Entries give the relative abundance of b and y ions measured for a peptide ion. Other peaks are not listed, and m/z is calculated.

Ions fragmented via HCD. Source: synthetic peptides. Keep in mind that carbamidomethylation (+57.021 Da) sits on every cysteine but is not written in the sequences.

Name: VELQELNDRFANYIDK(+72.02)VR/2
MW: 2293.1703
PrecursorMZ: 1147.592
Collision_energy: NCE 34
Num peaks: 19
175.1190 72 y1
229.1183 35 b2
274.1874 5 y2
342.2024 7 b3
470.2609 8 b4
474.3035 100 y3
589.3304 10 y4
599.3035 8 b5
677.3673 35 y10 2+
702.4145 5 y5
712.3876 4 b6
865.4778 6 y6
979.5207 10 y7
1033.5369 6 y16 2+
1050.5579 8 y8
1097.5586 6 b9
1197.6262 11 y9
1705.8544 4 b14
1820.8813 15 b15

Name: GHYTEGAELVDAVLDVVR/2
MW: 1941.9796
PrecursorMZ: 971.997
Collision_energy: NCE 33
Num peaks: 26
175.1190 23 y1
195.0876 100 b2
274.1874 3 y2
358.1510 48 b3
373.2558 27 y3
459.1987 11 b4
488.2827 4 y4
588.2413 7 b5
601.3668 7 y5
645.2627 3 b6
700.4352 3 y6
716.2998 7 b7
771.4723 42 y7
845.3424 6 b8
886.4993 21 y8
943.4863 3 y17 2+
958.4265 5 b9
985.5677 19 y9
1057.4949 4 b10
1098.6517 23 y10
1227.6943 17 y11
1298.7314 11 y12
1355.7529 37 y13
1484.7955 21 y14
1585.8431 31 y15
1748.9065 21 y16

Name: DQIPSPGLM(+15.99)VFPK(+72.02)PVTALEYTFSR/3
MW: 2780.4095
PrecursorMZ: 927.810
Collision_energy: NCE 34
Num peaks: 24
175.1190 9 y1
244.0928 100 b2
262.1510 2 y2
357.1768 15 b3
409.2194 2 y3
510.2671 3 y4
673.3304 11 y5
790.9196 2 y13 2+
802.3730 14 y6
808.4199 2 b8
864.4538 3 y14 2+
915.4570 15 y7
955.4553 3 b9
986.4942 15 y8
987.5057 9 y16 2+
1054.5238 2 b10
1087.5419 30 y9
1121.0848 2 y19 2+
1186.6102 6 y10
1201.5922 5 b11
1283.6631 75 y11
1483.7792 5 y12
1580.8319 42 y13
1727.9003 9 y14

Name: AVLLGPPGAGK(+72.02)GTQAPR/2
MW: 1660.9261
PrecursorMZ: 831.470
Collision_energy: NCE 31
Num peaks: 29
171.1128 27 b2
175.1190 4 y1
272.1717 6 y2
284.1969 39 b3
343.2088 2 y3
397.2809 2 b4
454.3024 2 b5
471.2674 2 y4
551.3552 1 b6
556.2964 17 y11 2+
572.3151 2 y5
604.8228 100 y12 2+
629.3365 8 y6
633.3335 16 y13 2+
689.8755 3 y14 2+
705.4294 1 b8
746.4175 2 y15 2+
776.4665 1 b9
829.4526 2 y7
833.4880 1 b10
886.4741 13 y8
957.5112 4 y9
1014.5327 6 y10
1033.6040 1 b11
1111.5854 28 y11
1208.6382 36 y12
1265.6597 45 y13
1378.7438 8 y14
1491.8278 1 y15

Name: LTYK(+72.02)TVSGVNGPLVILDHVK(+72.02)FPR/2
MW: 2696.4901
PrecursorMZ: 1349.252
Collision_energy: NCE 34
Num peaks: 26
175.1190 13 y1
215.1390 8 b2
272.1717 27 y2
419.2401 20 y3
578.3184 12 b4
619.3562 30 y4
679.3661 8 b5
718.4246 16 y5
753.4456 5 y12 2+
778.4345 3 b6
781.9563 5 y13 2+
838.9778 4 y14 2+
855.4835 100 y6
922.4880 3 b8
960.5387 3 y17 2+
970.5105 29 y7
1083.5946 33 y8
1160.6548 6 y20 2+
1196.6786 45 y9
1295.7471 13 y10
1505.8839 28 y12
1562.9053 42 y13
1676.9482 58 y14
1776.0167 7 y15
1833.0381 23 y16
1920.0702 34 y17

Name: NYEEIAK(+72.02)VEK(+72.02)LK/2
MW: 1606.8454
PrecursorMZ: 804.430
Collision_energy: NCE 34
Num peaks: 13
147.1128 27 y1
260.1969 19 y2
278.1135 67 b2
407.1561 49 b3
460.3130 41 y3
536.1987 24 b4
589.3555 47 y4
688.4240 53 y5
888.5400 54 y6
959.5771 100 y7
1072.6613 47 y8
1201.7039 47 y9
1330.7465 44 y10

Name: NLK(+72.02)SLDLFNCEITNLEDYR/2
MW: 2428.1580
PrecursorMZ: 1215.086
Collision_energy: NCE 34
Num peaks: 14
175.1190 30 y1
228.1343 13 b2
338.1823 100 y2
428.2504 54 b3
453.2092 18 y3
515.2824 9 b4
582.2518 10 y4
695.3359 7 y5
703.8347 5 b11 2+
743.3934 6 b6
809.3788 8 y6
910.4265 28 y7
1023.5106 14 y8
1152.5531 7 y9

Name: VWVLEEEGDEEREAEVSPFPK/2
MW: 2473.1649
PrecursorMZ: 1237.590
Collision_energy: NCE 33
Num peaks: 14
147.1128 11 y1
244.1656 100 y2
286.1550 76 b2
385.2234 18 b3
391.2340 12 y3
488.2867 17 y4
575.3188 14 y5
674.3872 7 y6
1095.0159 7 y19 2+
1589.7441 11 y14
1718.7867 9 y15
1800.7922 8 b15
1847.8293 6 y16
1986.8927 6 b17

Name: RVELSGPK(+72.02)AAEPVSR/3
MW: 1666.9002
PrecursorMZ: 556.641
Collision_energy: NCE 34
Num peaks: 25
175.1190 26 y1
229.6397 15 y4 2+
256.1768 2 b2
262.1510 9 y2
361.2194 4 y3
385.2194 10 b3
458.2722 100 y4
470.2665 9 b8 2+
498.3035 9 b4
505.7851 7 b9 2+
513.7825 20 y9 2+
541.3036 2 b10 2+
585.3355 15 b5
587.3148 27 y5
642.3513 54 y12 2+
642.3569 54 b6
658.3519 75 y6
729.3890 91 y7
739.4097 8 b7
747.4016 4 b14 2+
929.5051 19 y8
939.5258 23 b8
1010.5629 11 b9
1081.6000 6 b10
1210.6426 3 b11

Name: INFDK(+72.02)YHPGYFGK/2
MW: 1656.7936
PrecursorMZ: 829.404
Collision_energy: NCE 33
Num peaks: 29
147.1128 7 y1
204.1343 19 y2
228.1343 33 b2
351.2027 21 y3
375.2027 3 b3
403.2032 1 y7 2+
427.2082 1 b6 2+
490.2296 4 b4
514.2660 7 y4
571.2875 12 y5
584.7929 7 y9 2+
642.3064 6 y10 2+
668.3402 100 y6
690.3457 4 b5
715.8406 14 y11 2+
756.3513 1 b12 2+
772.8621 10 y12 2+
805.3992 22 y7
853.4091 3 b6
968.4625 13 y8
990.4680 10 b7
1144.5422 1 b9
1168.5786 15 y9
1283.6055 23 y10
1307.6055 3 b10
1430.6740 18 y11
1454.6740 2 b11
1511.6954 1 b12
1544.7168 6 y12

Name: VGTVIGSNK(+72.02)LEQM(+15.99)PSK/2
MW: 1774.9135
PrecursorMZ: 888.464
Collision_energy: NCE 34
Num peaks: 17
147.1128 21 y1
157.0972 13 b2
234.1448 14 y2
258.1448 87 b3
331.1976 74 y3
357.2133 40 b4
470.2973 8 b5
478.2330 28 y4
606.2916 23 y5
735.3342 34 y6
810.4191 5 y14 2+
848.4182 34 y7
1048.5343 16 y8
1162.5773 8 y9
1249.6093 18 y10
1306.6307 100 y11
1419.7148 39 y12